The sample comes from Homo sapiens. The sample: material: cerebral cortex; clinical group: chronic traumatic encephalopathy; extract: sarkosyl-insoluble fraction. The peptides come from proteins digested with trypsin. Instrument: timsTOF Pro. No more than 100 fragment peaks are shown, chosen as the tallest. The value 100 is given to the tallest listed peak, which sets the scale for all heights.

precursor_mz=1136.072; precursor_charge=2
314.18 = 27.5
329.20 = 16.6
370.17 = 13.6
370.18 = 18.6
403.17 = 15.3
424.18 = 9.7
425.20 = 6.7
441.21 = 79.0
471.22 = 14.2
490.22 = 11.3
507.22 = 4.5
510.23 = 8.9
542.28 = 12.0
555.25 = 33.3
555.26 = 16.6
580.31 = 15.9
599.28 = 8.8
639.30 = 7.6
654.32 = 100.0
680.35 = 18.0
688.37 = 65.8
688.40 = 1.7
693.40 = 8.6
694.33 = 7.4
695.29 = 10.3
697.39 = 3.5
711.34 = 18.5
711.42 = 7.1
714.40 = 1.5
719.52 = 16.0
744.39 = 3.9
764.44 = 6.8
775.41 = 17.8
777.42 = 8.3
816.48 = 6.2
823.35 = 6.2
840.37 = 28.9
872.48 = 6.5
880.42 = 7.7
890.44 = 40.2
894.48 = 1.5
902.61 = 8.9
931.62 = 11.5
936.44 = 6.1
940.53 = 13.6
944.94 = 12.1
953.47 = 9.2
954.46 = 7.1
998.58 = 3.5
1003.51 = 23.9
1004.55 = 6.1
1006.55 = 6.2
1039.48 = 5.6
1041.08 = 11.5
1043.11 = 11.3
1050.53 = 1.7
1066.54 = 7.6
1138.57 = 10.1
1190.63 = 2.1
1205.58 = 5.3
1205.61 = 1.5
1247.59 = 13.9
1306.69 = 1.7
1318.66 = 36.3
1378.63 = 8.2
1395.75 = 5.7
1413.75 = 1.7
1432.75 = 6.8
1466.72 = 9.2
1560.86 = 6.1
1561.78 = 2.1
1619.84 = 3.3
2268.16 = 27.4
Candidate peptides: {"[Acetyl]-AQQANVGELLAMLDSPM[Oxidation]LGVR": "99%"}
PTMs: acetylation on the N-terminus and oxidation on M17 | Theoretical neutral mass: 2270.1399 Da | Bond coverage: 12 of 20 | Neutral mass: 2270.129 Da
Ion assignments: 370.18 (b3) | 424.18 (b4-17) | 441.21 (b4) | 555.25 (b5) | 654.32 (b6) | 688.37 (y6) | 711.34 (b7) | 711.42 (y7-64) | 775.41 (y7) | 823.35 (b8-17) | 840.37 (b8) | 890.44 (y8) | 936.44 (b9-17) | 953.47 (b9) | 1003.51 (y9) | 1066.54 (b10) | 1205.61 (y11) | 1318.66 (y12) | 1413.75 (y13-18)